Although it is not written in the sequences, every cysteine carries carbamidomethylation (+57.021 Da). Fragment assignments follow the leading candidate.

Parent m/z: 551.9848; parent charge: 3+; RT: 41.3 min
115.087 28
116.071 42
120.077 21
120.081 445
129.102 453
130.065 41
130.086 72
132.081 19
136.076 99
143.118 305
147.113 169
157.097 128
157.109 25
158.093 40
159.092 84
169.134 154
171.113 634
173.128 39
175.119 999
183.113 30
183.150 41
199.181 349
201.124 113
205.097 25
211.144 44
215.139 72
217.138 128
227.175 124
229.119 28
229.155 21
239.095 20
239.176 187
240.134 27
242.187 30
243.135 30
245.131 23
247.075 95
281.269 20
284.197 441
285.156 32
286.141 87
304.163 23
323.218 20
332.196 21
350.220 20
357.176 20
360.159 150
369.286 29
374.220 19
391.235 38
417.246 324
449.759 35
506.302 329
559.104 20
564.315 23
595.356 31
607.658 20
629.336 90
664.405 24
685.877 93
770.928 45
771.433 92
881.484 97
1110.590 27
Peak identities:
- 175.119: y1
- 304.163: y2
- 417.246: y3
- 449.759: y7(2+)
- 506.302: y8(2+)
- 629.336: y10(2+)
- 685.877: y11(2+)
- 770.928: y13(2+)
- 171.113: b2
- 284.197: b3
- 157.109: y1-H2O
- 158.093: y1-NH3
- 881.484: y7-NH3
- 143.118: a2
- 183.150: int. IP-CO
- 199.181: int. LL-CO
- 201.124: int. DI-CO
- 211.144: int. IP
- 215.139: int. IE-CO
- 217.138: int. LM-CO
- 227.175: int. LL
- 229.119: int. DI
- 243.135: int. IE
- 245.131: int. LM
- 247.075: int. MD
- 360.159: int. LMD
- 595.356: int. PLRDI
Proposed peptide: IGLLMDIPLRDIER (99%)
PTMs: none
Intensity explained: 64%
Bonds covered: 9 of 13
Species: Vibrio anguillarum

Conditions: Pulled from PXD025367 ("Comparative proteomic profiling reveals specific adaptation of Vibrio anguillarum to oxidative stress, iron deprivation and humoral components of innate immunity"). Derived from Vibrio anguillarum. The proteins were cleaved with trypsin. Precursors were fragmented using HCD; instrument: Q Exactive.